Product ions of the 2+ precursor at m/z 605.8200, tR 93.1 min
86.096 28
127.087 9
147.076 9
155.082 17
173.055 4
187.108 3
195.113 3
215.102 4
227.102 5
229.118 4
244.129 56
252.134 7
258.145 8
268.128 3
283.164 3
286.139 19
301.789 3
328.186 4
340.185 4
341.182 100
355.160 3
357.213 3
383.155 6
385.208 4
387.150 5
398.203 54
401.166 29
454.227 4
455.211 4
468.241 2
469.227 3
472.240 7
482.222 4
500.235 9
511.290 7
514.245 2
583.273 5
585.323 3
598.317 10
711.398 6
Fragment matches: 341.182 [y3]; 244.129 [y2]; 398.203 [y4]; 401.166 [b4]; 86.096 [immonium L/I]; 286.139 [b3]; 155.082 [internal GP]; 598.317 [y6]; 127.087 [internal GP-CO]; 500.235 [b5]; 147.076 [y1]; 258.145 [a3]; 252.134 [internal GPP]; 511.290 [y5]; 472.240 [a5]; 383.155 [b4-H2O]; 711.398 [y7]; 227.102 [y2-NH3]; 229.118 [internal LD]; 215.102 [internal DV]; 482.222 [b5-H2O]; 328.186 [internal LDV]; 173.055 [b2]; 385.208 [internal GLDV]; 187.108 [internal DV-CO]; 268.128 [b3-H2O]; 195.113 [internal PP]
Match: DGLDVLSLGPPQ 99%
PTMs: none
Elemental formula: C53H87N13O19
Theoretical neutral mass: 1209.6241 Da
Matched intensity: 90%
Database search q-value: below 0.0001
Protein's organism: Sordaria macrospora
Stretches of unproven order: D1-G2

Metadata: organism=Sordaria macrospora. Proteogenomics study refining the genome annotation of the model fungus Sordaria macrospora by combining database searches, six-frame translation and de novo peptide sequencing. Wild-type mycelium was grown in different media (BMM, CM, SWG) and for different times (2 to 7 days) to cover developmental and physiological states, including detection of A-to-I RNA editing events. Sample details: strain: R19027 (wild type); genotype: wild type; genome: PRJNA391581; material: mycelium; time: 7 days; medium: BMM liquid medium; method: trypsin digestion, pH 8. Cleavage enzyme: trypsin.